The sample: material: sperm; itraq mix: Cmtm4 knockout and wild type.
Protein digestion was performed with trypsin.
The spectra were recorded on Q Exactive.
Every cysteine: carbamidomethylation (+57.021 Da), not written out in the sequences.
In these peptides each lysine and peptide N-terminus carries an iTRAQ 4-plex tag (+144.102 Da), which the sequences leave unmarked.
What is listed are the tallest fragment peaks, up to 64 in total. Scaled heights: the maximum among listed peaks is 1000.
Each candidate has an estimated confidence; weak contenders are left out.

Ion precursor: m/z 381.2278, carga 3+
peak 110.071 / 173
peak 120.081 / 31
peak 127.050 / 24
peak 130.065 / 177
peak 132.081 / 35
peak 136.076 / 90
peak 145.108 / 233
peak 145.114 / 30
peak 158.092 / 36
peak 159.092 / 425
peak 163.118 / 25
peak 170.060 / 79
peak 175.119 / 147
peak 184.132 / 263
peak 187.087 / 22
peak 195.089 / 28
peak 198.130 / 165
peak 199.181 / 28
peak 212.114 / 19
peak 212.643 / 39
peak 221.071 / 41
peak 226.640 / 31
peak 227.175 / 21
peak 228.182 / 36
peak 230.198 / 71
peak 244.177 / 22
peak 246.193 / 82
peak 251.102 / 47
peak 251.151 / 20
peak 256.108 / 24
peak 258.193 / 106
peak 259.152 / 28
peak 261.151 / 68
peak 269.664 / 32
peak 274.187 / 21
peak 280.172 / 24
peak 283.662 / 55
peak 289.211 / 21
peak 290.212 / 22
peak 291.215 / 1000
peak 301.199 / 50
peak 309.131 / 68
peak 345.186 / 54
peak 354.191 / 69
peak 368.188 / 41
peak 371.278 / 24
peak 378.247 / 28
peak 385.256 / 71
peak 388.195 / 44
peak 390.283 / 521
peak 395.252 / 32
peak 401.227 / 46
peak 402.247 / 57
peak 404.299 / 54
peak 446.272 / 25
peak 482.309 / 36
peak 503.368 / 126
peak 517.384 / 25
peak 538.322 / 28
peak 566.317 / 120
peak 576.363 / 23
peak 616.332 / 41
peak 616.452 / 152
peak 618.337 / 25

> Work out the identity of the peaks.
m/z 291.215: y1 +K
m/z 390.283: y2 +V
m/z 576.363: y3 +W
m/z 258.193: b1 +L
m/z 395.252: b2 +H
m/z 198.130: b2^2
m/z 226.640: b3^2 +G
m/z 566.317: b4 +N
m/z 283.662: b4^2
m/z 274.187: y1-NH3
m/z 280.172: y3-NH3^2
m/z 368.188: b5-NH3^2
m/z 230.198: a1
m/z 538.322: a4
m/z 195.089: internal HG
m/z 309.131: internal HGN
m/z 110.071: H immonium
m/z 159.092: W immonium
m/z 145.108: tag ion

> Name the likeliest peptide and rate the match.
LHGNWVK, very high